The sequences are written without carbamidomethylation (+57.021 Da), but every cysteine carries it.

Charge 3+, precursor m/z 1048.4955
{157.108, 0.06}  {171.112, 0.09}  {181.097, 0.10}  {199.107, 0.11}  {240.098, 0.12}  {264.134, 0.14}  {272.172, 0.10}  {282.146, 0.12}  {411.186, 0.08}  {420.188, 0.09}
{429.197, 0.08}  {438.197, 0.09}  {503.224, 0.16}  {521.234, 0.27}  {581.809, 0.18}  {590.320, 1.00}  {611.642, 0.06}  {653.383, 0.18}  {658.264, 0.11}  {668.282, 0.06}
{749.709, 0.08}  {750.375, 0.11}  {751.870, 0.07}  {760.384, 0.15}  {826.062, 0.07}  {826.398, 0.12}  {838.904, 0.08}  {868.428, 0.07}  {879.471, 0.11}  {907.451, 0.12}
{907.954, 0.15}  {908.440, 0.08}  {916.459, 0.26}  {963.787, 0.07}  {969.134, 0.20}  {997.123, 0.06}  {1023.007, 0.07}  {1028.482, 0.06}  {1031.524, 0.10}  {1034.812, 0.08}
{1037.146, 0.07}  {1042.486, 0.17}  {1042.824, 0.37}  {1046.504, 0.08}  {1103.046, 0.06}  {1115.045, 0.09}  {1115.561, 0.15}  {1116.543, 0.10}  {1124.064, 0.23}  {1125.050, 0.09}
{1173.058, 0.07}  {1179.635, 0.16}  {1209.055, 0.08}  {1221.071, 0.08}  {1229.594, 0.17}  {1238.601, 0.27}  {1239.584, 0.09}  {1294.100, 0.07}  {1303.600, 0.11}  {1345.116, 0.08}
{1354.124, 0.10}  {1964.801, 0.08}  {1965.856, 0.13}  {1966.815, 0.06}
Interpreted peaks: 272.17 (y2 +PR) | 653.38 (y5 +PQR) | 879.47 (y7 +PE) | 1179.64 (y10 +GSR) | 590.32 (y10^2+) | 760.38 (y14^2+) | 916.46 (y17^2+ +PSQ) | 1124.06 (y21^2+) | 1238.60 (y24^2+ +GGD) | 240.10 (b2 +[Gln->pyro-Glu]-QQ) | 438.20 (b4 +PT) | 668.28 (b6 +TE) | 157.11 (y1-H2O) | 581.81 (y10-NH3^2+) | 751.87 (y14-NH3^2+) | 907.45 (y17-H2O^2+) | 907.95 (y17-NH3^2+) | 1173.06 (y22-NH3^2+) | 1229.59 (y24-H2O^2+) | 420.19 (b4-H2O) | 521.23 (b5-H2O) | 1042.49 (precursor-H2O^3+) | 1042.82 (precursor-NH3^3+) | 171.11 (internal PT-CO) | 181.10 (internal PT-H2O) | 199.11 (internal PT) | 429.20 (internal PTTE)
Rank 1: [Gln->pyro-Glu]-QQPTTEGGDGETKPSQGPADGSRPEPQRPR
Confidence: highly likely
Competing matches: none found
Elemental formula: C128H203N43O50
Theoretical neutral mass: 3142.4664 Da
Precursor error: -0.5 ppm
Bond coverage: 10 of 29
Species: Homo sapiens
Order not shown by the fragments: Q1-Q2, P3-T4, T5-E6, G7-D9, G10-K13, P14-Q16, G17-D20, G21-R23, P24-E25, P26-R28, P29-R30

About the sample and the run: The material is from Homo sapiens. The sample: clinical group: histologically normal; time: adult; material: testis; extract: basic reversed-phase peptide fractionation; method: basic reversed-phase fractionation, LTQ Orbitrap Elite; fraction: 11. Protease used: trypsin. How were the ions fragmented? By HCD.